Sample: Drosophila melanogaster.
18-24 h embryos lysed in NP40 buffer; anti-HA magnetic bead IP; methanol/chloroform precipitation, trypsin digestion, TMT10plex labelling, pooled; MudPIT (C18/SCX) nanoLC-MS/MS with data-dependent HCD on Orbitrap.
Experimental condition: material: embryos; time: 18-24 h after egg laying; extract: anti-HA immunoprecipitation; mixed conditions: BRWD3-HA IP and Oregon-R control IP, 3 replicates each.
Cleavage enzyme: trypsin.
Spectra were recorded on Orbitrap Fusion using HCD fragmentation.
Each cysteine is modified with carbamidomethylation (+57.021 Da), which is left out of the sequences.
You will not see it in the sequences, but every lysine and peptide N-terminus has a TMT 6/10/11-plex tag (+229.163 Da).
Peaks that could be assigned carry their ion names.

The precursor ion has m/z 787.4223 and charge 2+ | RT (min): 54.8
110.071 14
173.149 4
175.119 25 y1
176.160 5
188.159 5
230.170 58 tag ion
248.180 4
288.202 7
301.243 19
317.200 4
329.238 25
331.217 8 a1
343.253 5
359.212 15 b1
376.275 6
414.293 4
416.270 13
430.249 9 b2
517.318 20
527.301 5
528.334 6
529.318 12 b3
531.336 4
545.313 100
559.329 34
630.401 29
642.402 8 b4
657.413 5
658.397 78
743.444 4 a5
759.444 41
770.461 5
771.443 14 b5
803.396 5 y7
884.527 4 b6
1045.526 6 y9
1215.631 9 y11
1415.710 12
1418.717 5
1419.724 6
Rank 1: EAVLELNASNER, probability 99%
Modifications: only the fixed ones
Share of listed intensity explained: 28%
Bonds covered: 7 of 11
Protein match: Replication factor C subunit 2 (RfC4, P53034)
Location: 80-91
Taxon: Drosophila melanogaster
Measured neutral mass: 1572.830 Da